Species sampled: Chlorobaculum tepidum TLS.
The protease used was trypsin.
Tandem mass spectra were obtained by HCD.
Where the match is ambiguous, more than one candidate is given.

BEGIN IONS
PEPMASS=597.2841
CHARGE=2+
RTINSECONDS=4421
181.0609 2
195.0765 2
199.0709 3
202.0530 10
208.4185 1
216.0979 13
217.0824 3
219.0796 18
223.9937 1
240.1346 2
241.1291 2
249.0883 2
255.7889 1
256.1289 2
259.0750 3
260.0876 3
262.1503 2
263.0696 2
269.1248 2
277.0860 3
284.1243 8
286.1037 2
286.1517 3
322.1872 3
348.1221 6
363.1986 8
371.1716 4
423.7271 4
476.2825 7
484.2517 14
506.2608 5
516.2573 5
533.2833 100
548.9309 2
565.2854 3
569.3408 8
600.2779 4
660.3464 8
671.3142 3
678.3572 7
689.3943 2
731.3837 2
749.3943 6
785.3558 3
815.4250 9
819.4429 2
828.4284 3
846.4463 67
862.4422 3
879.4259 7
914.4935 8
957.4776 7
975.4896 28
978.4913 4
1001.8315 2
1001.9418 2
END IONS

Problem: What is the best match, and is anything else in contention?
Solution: AM(ox)EPAW(ox)ITSR - 0.90

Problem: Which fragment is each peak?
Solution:
b2: 219.0796
y2: 262.1503
b3-CH4SO: 284.1243
b3: 348.1221
y3: 363.1986
PAW(ox) internal: 371.1716
y7^2+: 423.7271
y4: 476.2825
PAW(ox)I internal: 484.2517
p-CH4SO^2+: 565.2854
y5-H2O: 660.3464
y5: 678.3572
y6-H2O: 731.3837
y6: 749.3943
y7-H2O: 828.4284
y7: 846.4463
y8-H2O: 957.4776
y8: 975.4896

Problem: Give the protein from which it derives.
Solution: Large ribosomal subunit protein uL16 (rplP, Q8KAH9), residues 36 to 45.

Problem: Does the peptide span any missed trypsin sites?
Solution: It has none.

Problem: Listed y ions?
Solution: y2, y3, y4, y5, y6, y7 and y8.